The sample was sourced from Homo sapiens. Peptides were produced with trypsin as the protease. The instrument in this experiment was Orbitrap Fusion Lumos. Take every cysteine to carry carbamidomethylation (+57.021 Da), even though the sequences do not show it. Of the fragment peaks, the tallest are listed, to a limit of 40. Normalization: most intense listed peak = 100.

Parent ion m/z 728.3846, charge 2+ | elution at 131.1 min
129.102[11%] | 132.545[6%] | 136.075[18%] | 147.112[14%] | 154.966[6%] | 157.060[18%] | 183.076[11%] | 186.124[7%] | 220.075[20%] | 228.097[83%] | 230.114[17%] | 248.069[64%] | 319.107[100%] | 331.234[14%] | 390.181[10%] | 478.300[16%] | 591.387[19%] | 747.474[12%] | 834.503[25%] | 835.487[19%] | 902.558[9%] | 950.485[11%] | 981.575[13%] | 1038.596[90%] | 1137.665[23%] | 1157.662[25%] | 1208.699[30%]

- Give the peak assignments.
  147.11: y1
331.23: y3
478.30: y4
591.39: y5
747.47: y7
834.50: y8
981.58: y9
1038.60: y10
1137.67: y11
1208.70: y12
248.07: b2
319.11: b3
129.10: y1-H2O
220.08: a2

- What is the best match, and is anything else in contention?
  SCAVGFSGVLFALK
Certainty: 0.99
Competing matches: none

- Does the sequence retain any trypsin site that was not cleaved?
  Missed cleavages: none.

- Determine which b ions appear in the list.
  b2 and b3.